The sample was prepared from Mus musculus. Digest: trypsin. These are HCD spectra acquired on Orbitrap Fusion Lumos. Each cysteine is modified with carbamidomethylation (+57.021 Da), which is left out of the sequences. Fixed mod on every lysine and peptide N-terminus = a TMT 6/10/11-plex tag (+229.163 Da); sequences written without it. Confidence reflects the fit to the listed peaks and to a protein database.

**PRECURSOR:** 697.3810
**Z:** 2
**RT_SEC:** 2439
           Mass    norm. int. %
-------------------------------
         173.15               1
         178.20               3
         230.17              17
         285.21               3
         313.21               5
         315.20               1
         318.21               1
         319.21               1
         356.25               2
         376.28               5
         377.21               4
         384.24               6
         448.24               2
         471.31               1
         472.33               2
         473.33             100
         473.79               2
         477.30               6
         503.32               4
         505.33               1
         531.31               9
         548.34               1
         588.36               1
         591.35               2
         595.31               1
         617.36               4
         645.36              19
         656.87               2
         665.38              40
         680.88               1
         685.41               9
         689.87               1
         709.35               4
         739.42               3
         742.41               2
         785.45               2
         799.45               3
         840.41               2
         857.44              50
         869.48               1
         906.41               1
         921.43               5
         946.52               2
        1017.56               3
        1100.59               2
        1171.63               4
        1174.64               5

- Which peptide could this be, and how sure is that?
  M[Oxidation]AFNPDPK
Confidence: high

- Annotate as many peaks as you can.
  230.17: whole tag | 376.28: y1 | 377.21: b1 | 384.24: b2-CH4SO | 448.24: b2 | 473.33: y2 | 531.31: b3-CH4SO | 588.36: y3 | 595.31: b3 | 645.36: b4-CH4SO | 665.38: parent-CH4SO^2+ | 685.41: y4 | 709.35: b4 | 742.41: b5-CH4SO | 799.45: y5 | 857.44: b6-CH4SO | 921.43: b6 | 946.52: y6 | 1017.56: y7

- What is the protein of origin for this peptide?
  Carnitine O-palmitoyltransferase 2, mitochondrial (Cpt2, P52825), residues 135 to 142.

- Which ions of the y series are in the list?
  y1, y2, y3, y4, y5, y6 and y7.

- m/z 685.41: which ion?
  It is y4 at m/z 685.41: the last 4 residues (PDPK), charge 1+.

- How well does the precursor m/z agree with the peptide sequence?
  Error -0.2 ppm vs. calculated m/z 697.3811.